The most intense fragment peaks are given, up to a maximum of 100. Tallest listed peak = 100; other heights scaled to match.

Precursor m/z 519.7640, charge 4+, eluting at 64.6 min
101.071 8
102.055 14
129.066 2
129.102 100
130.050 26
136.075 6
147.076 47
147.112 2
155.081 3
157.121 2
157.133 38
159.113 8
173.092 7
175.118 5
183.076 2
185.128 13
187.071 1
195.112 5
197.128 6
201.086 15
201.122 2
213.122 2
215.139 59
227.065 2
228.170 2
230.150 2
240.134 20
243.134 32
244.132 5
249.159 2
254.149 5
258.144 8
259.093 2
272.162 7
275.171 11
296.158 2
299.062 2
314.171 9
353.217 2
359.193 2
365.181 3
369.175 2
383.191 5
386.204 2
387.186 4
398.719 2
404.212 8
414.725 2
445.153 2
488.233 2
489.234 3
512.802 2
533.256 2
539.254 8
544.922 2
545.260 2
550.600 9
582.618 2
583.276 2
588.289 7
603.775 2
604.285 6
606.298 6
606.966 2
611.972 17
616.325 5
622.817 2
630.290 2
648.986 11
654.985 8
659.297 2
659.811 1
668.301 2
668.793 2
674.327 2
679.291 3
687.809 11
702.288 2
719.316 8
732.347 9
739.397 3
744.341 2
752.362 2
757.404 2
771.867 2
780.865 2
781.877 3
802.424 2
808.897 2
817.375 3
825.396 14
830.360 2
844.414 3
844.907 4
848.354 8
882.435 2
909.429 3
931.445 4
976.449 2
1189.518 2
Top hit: LEALSVKEETKEDAEEKQ
Estimated probability: 99%
Alternatives: none
Chemical formula: C87H146N22O36
Intensity explained: 61%
Backbone bonds with an ion: 17 of 17
From protein: Ran-specific GTPase-activating protein (RANBP1, P43487)
Residues: 184-201
Organism: Homo sapiens
Neutral mass: 2075.027 Da
Stretches of unproven order: none
Labelled peaks: 101.071: immonium Q; 102.055: immonium E; 129.066: y(1)-H2O; 130.050: y(1)-NH3; 147.076: y(1); 157.133: int(AL-CO); 173.092: int(EA-CO); 183.076: int(EA-H2O); 185.128: int(AL); 187.071: int(DA); 201.086: int(EA); 201.122: int(LS); 215.139: a(2); 228.170: int(VK); 230.150: int(TK); 243.134: b(2); 254.149: int(ALS-H2O); 258.144: y(2)-NH3; 259.093: int(EE); 272.162: int(ALS); 275.171: y(2); 296.158: b(3)-H2O; 314.171: b(3); 359.193: int(ETK); 386.204: y(3)-H2O; 387.186: y(3)-NH3; 404.212: y(3); 445.153: int(EDAE); 488.233: int(KEET); 533.256: y(4); 539.254: y(9)^2; 550.600: y(14)^3; 588.289: y(15)^3; 603.775: y(10)^2; 604.285: y(5); 611.972: y(16)^3; 654.985: y(17)^3; 659.297: y(11)-H2O^2; 668.301: y(11)^2; 702.288: y(6)-NH3; 719.316: y(6); 732.347: y(12)^2; 781.877: y(13)^2; 825.396: y(14)^2; 830.360: y(7)-H2O; 848.354: y(7); 976.449: y(8); 1189.518: y(10)-NH3

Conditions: Source species: Homo sapiens. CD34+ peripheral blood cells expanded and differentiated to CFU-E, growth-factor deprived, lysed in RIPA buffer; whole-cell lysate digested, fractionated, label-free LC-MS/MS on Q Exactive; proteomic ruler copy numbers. Frag. method: HCD.